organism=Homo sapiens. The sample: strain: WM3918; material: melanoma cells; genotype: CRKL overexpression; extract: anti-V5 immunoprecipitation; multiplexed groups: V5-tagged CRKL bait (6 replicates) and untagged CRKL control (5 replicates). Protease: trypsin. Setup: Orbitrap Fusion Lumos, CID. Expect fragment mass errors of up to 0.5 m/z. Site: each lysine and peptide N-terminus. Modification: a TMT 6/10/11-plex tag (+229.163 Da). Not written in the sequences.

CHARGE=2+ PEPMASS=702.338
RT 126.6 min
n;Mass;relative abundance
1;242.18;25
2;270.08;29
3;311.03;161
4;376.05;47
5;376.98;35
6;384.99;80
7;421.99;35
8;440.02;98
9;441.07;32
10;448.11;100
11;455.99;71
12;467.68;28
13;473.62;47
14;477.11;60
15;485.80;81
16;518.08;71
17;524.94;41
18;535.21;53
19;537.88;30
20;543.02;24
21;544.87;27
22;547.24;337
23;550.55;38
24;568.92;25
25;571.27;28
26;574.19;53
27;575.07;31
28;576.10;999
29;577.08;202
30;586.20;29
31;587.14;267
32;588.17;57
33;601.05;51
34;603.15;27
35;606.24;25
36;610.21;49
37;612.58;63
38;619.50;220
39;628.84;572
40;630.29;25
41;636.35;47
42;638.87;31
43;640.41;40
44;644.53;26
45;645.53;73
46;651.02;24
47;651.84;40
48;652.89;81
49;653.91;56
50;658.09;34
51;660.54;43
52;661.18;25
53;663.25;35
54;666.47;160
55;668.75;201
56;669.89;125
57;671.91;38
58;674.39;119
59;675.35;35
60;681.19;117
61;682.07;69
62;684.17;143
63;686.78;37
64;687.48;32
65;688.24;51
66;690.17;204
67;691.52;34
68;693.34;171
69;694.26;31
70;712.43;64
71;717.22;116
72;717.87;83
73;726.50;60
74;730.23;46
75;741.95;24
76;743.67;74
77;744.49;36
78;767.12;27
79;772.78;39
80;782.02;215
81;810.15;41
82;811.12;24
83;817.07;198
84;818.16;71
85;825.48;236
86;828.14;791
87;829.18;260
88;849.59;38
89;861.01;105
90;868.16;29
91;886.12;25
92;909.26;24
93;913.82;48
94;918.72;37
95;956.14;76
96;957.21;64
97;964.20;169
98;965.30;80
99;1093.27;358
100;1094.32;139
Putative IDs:
1. FAQPGSFEYE, 0.99
Mods: only the fixed ones; Theoretical neutral mass: 1402.6608 Da; Intensity explained: 44%; Organism: Homo sapiens; Peptide ends: one end was not made by the enzyme; Order taken from the database: F1-A2, P4-G5, Y9-E10
Fragment matches: b3 at 576.10 | y7 at 828.14 | b8 at 1093.27 | y4 at 587.14 | y7 M+1 at 829.18 | b3 M+1 at 577.08 | b6 at 817.07 | p-H2O^2 at 693.34 | b7 at 964.20 | y2 at 311.03 | b8 M+1 at 1094.32 | b2 at 448.11 | y3 at 440.02 | b7 M+1 at 965.30 | y8 at 956.14 | b6 M+1 at 818.16 | y4 M+1 at 588.17 | b5 at 730.23 | y7-H2O at 810.15 | y3-H2O at 421.99 | y3 M+1 at 441.07 | y7-H2O M+1 at 811.12